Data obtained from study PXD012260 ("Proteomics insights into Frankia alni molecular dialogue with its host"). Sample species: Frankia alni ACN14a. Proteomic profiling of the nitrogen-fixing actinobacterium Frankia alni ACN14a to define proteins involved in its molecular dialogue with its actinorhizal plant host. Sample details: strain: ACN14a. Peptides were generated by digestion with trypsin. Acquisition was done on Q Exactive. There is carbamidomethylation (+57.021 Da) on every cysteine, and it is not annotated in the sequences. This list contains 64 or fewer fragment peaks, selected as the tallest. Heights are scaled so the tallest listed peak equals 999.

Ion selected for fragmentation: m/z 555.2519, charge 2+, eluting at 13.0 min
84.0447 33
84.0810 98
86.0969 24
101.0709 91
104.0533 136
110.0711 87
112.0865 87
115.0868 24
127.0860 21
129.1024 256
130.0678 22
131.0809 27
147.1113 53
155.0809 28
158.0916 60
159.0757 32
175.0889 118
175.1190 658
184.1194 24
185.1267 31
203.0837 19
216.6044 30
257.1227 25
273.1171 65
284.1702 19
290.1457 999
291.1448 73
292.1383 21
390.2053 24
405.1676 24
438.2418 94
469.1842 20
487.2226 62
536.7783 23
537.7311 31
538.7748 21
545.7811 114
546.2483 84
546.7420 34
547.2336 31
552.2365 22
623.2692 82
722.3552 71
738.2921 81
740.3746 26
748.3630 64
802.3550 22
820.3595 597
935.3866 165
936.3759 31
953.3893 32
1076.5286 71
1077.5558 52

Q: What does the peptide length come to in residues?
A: The peptide is 10 residues long.

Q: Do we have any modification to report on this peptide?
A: The answer is no.

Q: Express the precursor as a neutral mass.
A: 1108.489 Da = 2 × (m/z − 1.00728).

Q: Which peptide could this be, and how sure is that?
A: ASGRDAFDDR - high, 99%

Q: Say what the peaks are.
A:
* 175.12 = y1
* 290.15 = y2
* 405.17 = y3
* 552.24 = y4
* 623.27 = y5
* 738.29 = y6
* 159.08 = b2
* 487.22 = b5
* 820.36 = b8
* 935.39 = b9
* 158.09 = y1-17
* 273.12 = y2-17
* 802.36 = b8-18
* 131.08 = a2
* 546.25 = precursor-18^2+
* 546.74 = precursor-17^2+
* 112.09 = R-17 immonium

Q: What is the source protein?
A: Uncharacterized protein (FRAAL6767, Q0RAZ8), residues 219 to 228.

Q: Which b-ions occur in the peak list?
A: b2, b5, b8 and b9.